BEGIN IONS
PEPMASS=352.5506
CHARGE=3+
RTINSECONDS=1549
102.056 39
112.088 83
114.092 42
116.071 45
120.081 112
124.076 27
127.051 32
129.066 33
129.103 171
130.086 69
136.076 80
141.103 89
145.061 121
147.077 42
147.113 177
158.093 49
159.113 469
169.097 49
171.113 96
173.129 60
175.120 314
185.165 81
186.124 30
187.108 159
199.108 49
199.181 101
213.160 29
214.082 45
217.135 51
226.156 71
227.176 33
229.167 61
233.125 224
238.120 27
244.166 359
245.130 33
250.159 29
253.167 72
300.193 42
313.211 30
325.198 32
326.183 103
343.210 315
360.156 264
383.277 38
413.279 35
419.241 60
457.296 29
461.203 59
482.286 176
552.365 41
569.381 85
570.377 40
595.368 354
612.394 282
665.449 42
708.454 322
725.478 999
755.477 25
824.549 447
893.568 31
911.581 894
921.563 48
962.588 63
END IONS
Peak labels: y6 = 725.478; y8 = 911.581; int. SV-CO = 159.113; y7 = 824.549; y5-NH3 = 595.368; y6-NH3 = 708.454; y3 = 343.210; y1 = 175.120; y5 = 612.394; y4-NH3 = 482.286; int. SV = 187.108; b2 = 145.061; y3-NH3 = 326.183; int. LL-CO = 199.181; int. PA-CO = 141.103; imm R-NH3 = 112.088; int. VL-CO = 185.165; y1-NH3 = 158.093; int. PA = 169.097; b3-H2O = 214.082; int. SVL = 300.193; int. LLR = 383.277; int. SVLL = 413.279; int. LL = 227.176; y3-H2O = 325.198; b2-H2O = 127.051; y8-H2O = 893.568; y4++ = 250.159; int. VL = 213.160
Putative peptide: GSSVLLRPAR
Probability: 0.99
Alternative assignments: none close
Modified residues: none | Calculated monoisotopic mass: 1054.6247 Da | Precursor mass error: +5.0 ppm | Matched intensity: 68% | Bond coverage: 7 of 9 | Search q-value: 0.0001 | From protein: Small ribosomal subunit protein uS5 (rpsE, A0AA87NSF2) | Residues: 98-107

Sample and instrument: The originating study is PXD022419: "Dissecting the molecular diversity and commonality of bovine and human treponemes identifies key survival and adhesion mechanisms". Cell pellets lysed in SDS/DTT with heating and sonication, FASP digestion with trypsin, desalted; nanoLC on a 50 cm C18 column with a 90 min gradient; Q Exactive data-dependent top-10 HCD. Sample conditions: organism: Treponema sp. T19; material: cell pellet. The protease here was trypsin. The data come from Q Exactive.